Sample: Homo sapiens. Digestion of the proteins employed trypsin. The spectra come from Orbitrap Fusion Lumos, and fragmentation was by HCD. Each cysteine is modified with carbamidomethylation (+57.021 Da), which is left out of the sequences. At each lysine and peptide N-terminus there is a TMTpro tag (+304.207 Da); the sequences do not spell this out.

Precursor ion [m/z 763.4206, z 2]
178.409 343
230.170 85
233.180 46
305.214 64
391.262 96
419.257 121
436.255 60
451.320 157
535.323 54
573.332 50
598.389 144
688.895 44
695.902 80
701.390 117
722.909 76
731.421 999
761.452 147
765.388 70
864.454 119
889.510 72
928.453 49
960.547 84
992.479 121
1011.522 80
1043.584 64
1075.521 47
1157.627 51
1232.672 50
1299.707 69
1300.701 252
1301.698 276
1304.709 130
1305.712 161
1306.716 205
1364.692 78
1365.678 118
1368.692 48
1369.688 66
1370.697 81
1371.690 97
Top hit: NM[Oxidation]AQYFK (prob. 99%)
Theoretical neutral mass: 1524.8256 Da; Error: +0.7 ppm; Bond coverage: 6 of 6; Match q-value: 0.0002; Protein: 1-phosphatidylinositol 4,5-bisphosphate phosphodiesterase gamma-1 (PLCG1, P19174); Location: 424-430; Organism: Homo sapiens; Residues the ladder does not order: none
Peak assignments: 451.320 y(1), 598.389 y(2), 761.452 y(3), 889.510 y(4), 960.547 y(5), 419.257 b(1), 765.388 b(4), 928.453 b(5), 1075.521 b(6), 1043.584 y(6)-CH4SO, 573.332 b(3)-CH4SO, 701.390 b(4)-CH4SO, 864.454 b(5)-CH4SO, 1011.522 b(6)-CH4SO, 391.262 a(1), 731.421 parent-CH4SO++, 305.214 intact tag